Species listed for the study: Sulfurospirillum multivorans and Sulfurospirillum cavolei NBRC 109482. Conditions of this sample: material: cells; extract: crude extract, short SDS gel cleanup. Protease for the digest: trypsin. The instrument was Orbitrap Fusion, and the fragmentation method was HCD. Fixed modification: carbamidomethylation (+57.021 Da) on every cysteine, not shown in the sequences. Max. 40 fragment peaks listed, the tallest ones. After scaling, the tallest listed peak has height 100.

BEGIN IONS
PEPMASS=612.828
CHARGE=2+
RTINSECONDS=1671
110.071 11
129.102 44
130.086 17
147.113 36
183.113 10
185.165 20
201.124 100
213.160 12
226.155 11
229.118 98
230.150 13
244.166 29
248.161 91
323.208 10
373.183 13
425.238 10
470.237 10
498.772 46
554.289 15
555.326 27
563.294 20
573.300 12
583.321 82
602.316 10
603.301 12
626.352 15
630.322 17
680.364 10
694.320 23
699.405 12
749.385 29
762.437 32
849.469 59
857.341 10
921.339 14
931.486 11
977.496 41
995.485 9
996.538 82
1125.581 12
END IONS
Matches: {"VEFSGTKLDTK": "99%"}
Molecular formula: C54H89N13O19 | Share of listed intensity explained: 66% | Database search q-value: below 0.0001
Peak labels: y1 147.113 | y2 248.161 | y7 762.437 | y8 849.469 | y8 2+ 425.238 | y9 996.538 | y9 2+ 498.772 | y10 1125.581 | y10 2+ 563.294 | b2 229.118 | b7 749.385 | b9 977.496 | y1-H2O 129.102 | y1-NH3 130.086 | y2-H2O 230.150 | y10-H2O 2+ 554.289 | a2 201.124